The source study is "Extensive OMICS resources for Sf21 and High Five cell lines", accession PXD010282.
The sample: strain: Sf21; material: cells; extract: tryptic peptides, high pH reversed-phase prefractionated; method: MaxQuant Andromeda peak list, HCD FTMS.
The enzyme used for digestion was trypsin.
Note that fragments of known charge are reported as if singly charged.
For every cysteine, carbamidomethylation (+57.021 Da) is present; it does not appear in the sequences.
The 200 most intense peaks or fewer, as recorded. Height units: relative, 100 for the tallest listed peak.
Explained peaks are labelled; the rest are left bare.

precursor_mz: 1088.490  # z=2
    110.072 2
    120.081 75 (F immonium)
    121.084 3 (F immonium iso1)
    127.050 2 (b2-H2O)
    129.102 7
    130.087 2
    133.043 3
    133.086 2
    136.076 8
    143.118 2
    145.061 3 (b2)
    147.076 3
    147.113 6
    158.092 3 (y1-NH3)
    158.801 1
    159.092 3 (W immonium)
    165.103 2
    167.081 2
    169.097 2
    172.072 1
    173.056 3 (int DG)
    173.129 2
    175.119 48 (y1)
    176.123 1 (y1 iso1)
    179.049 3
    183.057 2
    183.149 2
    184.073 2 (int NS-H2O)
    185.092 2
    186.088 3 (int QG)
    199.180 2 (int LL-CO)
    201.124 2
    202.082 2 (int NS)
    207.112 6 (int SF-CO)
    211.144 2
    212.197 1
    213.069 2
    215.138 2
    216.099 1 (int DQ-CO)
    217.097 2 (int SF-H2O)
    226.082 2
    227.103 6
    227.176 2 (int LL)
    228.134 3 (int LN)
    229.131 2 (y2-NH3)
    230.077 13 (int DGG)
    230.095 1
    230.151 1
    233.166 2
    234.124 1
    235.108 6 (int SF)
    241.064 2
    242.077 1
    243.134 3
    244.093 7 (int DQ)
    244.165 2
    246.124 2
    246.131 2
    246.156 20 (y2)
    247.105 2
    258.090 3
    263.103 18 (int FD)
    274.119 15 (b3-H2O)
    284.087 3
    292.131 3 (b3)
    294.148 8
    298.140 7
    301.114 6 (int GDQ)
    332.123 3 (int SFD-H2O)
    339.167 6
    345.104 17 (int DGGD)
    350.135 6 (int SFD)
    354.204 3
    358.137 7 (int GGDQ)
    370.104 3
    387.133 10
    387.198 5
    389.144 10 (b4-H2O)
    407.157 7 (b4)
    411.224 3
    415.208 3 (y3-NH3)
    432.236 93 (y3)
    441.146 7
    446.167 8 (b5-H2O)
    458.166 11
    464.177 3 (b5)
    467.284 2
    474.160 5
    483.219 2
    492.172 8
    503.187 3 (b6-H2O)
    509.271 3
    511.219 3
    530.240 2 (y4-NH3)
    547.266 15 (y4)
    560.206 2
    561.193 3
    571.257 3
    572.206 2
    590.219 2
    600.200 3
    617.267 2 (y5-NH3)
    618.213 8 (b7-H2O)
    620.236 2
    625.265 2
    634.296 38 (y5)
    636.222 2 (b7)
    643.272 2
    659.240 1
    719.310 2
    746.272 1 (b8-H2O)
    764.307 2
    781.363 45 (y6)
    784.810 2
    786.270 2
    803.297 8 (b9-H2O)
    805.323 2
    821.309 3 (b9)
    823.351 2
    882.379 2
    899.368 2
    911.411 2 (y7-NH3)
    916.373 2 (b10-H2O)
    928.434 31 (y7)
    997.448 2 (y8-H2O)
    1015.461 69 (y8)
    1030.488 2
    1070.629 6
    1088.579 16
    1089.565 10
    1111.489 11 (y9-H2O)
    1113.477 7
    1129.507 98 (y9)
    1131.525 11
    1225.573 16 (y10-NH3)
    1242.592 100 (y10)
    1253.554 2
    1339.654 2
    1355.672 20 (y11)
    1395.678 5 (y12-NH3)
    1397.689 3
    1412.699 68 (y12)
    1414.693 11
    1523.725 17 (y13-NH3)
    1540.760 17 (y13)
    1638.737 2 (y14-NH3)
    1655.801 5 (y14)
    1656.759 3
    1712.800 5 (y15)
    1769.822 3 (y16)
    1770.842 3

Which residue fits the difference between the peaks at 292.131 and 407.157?
Observed difference: 115.026. Matching residue: aspartate (D). Residue mass: 115.027.

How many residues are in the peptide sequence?
It contains 20 residues.

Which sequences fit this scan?
GSFDGGDQGLLNSFFSDWAR 99%

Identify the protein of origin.
glycogenin glucosyltransferase (LOC118269648, A0A9R0DXC1, Spodoptera frugiperda), residues 157 to 176; it is shared, with other genes numbering 1.

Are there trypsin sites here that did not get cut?
None present.